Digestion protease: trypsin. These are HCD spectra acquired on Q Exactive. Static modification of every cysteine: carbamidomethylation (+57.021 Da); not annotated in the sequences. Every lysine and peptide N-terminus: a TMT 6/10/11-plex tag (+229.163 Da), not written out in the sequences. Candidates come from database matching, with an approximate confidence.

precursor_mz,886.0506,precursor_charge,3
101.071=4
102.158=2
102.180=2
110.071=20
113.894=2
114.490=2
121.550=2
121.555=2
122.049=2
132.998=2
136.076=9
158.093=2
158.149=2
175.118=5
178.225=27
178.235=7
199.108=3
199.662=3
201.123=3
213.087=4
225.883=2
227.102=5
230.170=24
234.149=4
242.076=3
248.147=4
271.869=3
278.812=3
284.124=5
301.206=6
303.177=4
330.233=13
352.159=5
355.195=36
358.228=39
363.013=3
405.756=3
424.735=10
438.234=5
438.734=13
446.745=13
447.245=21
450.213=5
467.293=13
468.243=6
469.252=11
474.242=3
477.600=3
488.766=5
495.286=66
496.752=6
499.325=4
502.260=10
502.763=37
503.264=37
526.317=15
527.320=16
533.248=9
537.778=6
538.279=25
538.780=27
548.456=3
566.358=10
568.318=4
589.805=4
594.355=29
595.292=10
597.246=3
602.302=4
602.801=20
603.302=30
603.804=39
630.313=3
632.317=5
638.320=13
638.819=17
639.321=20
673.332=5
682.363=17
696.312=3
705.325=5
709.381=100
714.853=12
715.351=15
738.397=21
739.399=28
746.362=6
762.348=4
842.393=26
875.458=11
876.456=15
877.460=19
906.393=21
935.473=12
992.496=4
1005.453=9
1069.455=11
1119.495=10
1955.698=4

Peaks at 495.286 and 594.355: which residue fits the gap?
The separation is 99.069, consistent with valine (V) at residue mass 99.068.

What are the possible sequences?
QHVDPEGTGGSDNYCNVM[+15.9949]M[+15.9949]QR
Match probability: 99%

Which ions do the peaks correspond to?
* 175.118 = y1
* 303.177 = y2
* 450.213 = y3
* 597.246 = y4
* 696.312 = y5
* 358.228 = b1
* 495.286 = b2
* 248.147 = b2^2+
* 594.355 = b3
* 709.381 = b4
* 355.195 = b4^2+
* 935.473 = b6
* 468.243 = b6^2+
* 992.496 = b7
* 496.752 = b7^2+
* 705.325 = b12^2+
* 762.348 = b13^2+
* 158.093 = y1-17
* 533.248 = y4-64
* 632.317 = y5-64
* 746.362 = y6-64
* 906.393 = y7-64
* 1069.455 = y8-64
* 595.292 = b10-18^2+
* 330.233 = a1
* 467.293 = a2
* 566.358 = a3
* 284.124 = PEG internal
* 352.159 = HVD internal
* 101.071 = imm(Q)
* 110.071 = imm(H)
* 136.076 = imm(Y)
* 230.170 = cleaved tag

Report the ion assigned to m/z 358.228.
What appears at m/z 358.228 is b1, namely the first residue (Q), charge 1+.

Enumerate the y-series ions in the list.
y1, y2, y3, y4 and y5.

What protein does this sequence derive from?
Ribonuclease 4 (Rnase4, O55004), residues 39 to 59.

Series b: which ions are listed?
b1, b2, b3, b4, b6, b7, b12 and b13.